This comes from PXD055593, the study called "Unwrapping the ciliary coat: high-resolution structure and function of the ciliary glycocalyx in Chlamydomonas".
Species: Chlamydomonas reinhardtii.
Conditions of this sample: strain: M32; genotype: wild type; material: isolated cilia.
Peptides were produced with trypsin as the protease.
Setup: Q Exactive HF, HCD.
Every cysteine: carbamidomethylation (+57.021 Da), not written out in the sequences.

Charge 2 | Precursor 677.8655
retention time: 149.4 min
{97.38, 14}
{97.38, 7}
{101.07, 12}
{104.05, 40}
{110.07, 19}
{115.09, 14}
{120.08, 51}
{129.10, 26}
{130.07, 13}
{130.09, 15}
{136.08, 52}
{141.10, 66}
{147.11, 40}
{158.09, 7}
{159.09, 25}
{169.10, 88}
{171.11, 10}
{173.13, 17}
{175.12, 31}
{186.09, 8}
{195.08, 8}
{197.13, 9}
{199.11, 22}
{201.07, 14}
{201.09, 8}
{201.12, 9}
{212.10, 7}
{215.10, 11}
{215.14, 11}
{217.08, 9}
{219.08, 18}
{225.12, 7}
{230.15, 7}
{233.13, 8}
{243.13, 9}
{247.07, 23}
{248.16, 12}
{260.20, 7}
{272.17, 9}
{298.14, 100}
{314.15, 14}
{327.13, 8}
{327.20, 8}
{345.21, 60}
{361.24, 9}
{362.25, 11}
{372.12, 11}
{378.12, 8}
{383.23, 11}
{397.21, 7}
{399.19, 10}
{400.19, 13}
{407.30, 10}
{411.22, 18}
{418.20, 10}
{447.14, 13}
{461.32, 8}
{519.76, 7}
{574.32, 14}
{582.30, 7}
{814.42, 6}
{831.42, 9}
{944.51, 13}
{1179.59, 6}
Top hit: PAEILAADGATPTK (confidence 99%)
Calculated mass: 1353.7140 Da | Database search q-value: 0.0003 | Termini: one end was not made by the enzyme | Stretches of unproven order: P1-A2, A6-D8, G9-T11
What each peak is:
y1: 147.11
y2: 248.16
y3: 345.21
y6: 574.32
y9: 831.42
y10: 944.51
b2: 169.10
b3: 298.14
b4: 411.22
y1-H2O: 129.10
y1-NH3: 130.09
y2-H2O: 230.15
y3-H2O: 327.20
a2: 141.10
a4: 383.23